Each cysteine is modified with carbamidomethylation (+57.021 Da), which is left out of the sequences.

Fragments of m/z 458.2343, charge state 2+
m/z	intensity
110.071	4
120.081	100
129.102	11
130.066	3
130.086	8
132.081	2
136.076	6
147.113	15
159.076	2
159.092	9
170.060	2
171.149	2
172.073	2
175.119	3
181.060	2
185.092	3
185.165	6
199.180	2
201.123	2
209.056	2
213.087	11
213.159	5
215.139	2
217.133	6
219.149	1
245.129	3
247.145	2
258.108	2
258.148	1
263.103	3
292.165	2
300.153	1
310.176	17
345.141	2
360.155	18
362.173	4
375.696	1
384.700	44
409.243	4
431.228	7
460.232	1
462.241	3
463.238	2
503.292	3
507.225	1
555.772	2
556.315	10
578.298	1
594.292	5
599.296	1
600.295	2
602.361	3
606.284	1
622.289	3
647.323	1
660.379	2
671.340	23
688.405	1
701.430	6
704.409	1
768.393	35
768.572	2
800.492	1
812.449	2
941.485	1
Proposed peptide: FPDFVYK
Assignment confidence: firm, 99%
Chemical formula: C47H62N8O11 | Calculated mass: 914.4538 Da | Bond coverage: 6 of 6 | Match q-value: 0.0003 | Specificity: one end was not made by the enzyme | Stretches of unproven order: none
Interpreted peaks:
| m/z | ion |
|---|---|
| 120.081 | imm(F) |
| 129.102 | y(1)-H2O |
| 130.086 | y(1)-NH3 |
| 136.076 | imm(Y) |
| 147.113 | y(1) |
| 185.092 | internal PD-CO |
| 213.087 | internal PD |
| 217.133 | a(2) |
| 219.149 | internal FV-CO |
| 245.129 | b(2) |
| 247.145 | internal FV |
| 263.103 | internal DF |
| 292.165 | y(2)-H2O |
| 310.176 | y(2) |
| 360.155 | b(3) |
| 362.173 | internal DFV |
| 375.696 | y(6)-H2O^2 |
| 384.700 | y(6)^2 |
| 409.243 | y(3) |
| 507.225 | b(4) |
| 556.315 | y(4) |
| 622.289 | internal PDFVY |
| 671.340 | y(5) |
| 768.393 | y(6) |

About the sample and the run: Species in the dataset: Homo sapiens and Mus musculus. The sample: strain: C57BL/6; material: cerebellum; genotype: Sacs knockout; extract: whole tissue lysate (8 M urea); method: Orbitrap Exploris 480. The digestion used trypsin. The technique used to fragment the peptides was HCD.